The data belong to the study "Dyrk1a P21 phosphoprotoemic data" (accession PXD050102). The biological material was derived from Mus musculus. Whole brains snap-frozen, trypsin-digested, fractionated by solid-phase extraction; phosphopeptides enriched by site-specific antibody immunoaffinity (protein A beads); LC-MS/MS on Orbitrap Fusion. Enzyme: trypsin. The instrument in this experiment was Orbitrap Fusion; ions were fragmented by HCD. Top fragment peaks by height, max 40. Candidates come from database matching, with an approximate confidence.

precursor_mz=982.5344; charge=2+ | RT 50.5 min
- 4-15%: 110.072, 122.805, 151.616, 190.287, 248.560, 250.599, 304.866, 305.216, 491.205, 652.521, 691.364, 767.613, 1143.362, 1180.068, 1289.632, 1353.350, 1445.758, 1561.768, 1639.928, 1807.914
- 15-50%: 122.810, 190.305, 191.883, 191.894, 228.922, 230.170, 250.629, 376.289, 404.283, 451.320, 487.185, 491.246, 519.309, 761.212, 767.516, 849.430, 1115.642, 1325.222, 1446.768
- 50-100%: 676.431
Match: (tmtpro)-VN(deam)GDASPAAAEPGAK(tmtpro) 80%
Identified fragments: y1 at 451.320; y4 at 676.431; y9 at 1115.642; y13 at 1445.758; b1 at 404.283; b2 at 519.309; b4 at 691.364; b6 at 849.430; a1 at 376.289; intact tag at 305.216; y13 isotope at 1446.768